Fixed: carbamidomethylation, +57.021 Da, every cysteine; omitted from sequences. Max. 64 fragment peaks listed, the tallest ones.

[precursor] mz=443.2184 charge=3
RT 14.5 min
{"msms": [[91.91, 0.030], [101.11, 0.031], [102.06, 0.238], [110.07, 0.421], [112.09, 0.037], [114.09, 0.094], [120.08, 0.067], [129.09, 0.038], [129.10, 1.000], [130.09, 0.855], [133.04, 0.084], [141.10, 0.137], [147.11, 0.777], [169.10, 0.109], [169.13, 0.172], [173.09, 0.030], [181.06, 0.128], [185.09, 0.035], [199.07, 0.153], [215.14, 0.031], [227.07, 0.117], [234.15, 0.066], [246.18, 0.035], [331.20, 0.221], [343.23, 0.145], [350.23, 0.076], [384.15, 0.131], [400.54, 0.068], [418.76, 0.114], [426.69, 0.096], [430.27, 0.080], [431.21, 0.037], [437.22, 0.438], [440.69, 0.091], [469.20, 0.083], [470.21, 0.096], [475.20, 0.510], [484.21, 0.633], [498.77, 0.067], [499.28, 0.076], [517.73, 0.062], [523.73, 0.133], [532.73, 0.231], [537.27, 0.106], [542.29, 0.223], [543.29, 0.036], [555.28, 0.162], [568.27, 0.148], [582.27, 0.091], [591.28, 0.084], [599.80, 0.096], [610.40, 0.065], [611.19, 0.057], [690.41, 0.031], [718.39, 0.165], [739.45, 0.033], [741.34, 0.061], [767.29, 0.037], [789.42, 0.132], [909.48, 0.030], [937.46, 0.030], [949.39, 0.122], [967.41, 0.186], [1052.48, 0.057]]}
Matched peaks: y1 +K at 147.11; y2 +V at 246.18; y3 +P at 343.23; y4 +S at 430.27; y6^2+ +RL at 350.23; y7^2+ +H at 418.76; y8^2+ +C at 498.77; y9^2+ +S at 542.29; y10^2+ +D at 599.80; b10^2+ at 591.28; y1-18 at 129.10; y1-17 at 130.09; b2-18 at 227.07; b5-18 at 611.19; b6-18 at 767.29; b6-18^2+ at 384.15; b7-18^2+ at 440.69; b8-18 at 967.41; b8-18^2+ at 484.21; b9-18^2+ at 532.73; b10-18^2+ at 582.27; a1 at 102.06; precursor-18^3+ at 437.22; int(SP) at 185.09; immonium K at 101.11; immonium H at 110.07; immonium R-17 at 112.09; immonium C(cam) at 133.04; y8^2+ isotope at 499.28
Sequences that fit:
* EDSCHRLSPVK (very strong)
PTMs: only the fixed ones
Theoretical neutral mass: 1326.6350 Da
Precursor mass error: -1.3 ppm
Backbone bonds with an ion: 9 of 10
Source protein: Leucine-rich repeat and calponin homology domain-containing protein 1 (LRCH1, Q9Y2L9)
Position in protein: 363-373

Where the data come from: Derived from Homo sapiens. Conditions of this sample: strain: U2OS; treatment: hydroxyurea; time: 24 h; extract: His10-SUMO-2 conjugate purification (denaturing). The peptides result from digestion with trypsin. Fragmentation | HCD.